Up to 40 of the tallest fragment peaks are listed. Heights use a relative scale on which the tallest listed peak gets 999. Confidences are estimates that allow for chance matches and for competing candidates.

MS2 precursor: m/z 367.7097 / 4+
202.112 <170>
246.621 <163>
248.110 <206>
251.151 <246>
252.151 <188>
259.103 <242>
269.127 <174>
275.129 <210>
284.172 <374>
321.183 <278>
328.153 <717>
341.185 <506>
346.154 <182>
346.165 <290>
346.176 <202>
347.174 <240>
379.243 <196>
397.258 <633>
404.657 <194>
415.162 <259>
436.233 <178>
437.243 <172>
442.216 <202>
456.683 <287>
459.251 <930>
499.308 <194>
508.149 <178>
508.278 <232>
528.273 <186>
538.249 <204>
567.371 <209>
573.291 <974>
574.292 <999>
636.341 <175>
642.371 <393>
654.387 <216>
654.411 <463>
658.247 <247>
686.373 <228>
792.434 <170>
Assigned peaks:
284.172: y2
397.258: y3
567.371: y5
654.387: y6
275.129: b2
346.165: b3
459.251: b4
573.291: b5
686.373: b6
328.153: b3-H2O
436.233: int(HALN)
Putative peptide: HHALNIQSGILHK
How sure: very high
Modified residues: none
Calculated mass: 1466.8106 Da
Mass error: -0.6 ppm
Bond coverage: 9 of 12
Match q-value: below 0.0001
Protein: Teneurin-4 (TENM4, Q6N022)
Residues: 1176-1188
Taxon: Homo sapiens
Measured neutral mass: 1466.810 Da

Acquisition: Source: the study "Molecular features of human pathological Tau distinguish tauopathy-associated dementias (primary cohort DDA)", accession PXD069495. The sample material stems from Homo sapiens. Recorded for this sample: material: cerebral cortex; clinical group: chronic traumatic encephalopathy; extract: sarkosyl-insoluble fraction. Enzyme: trypsin. Analysis was carried out on timsTOF Pro.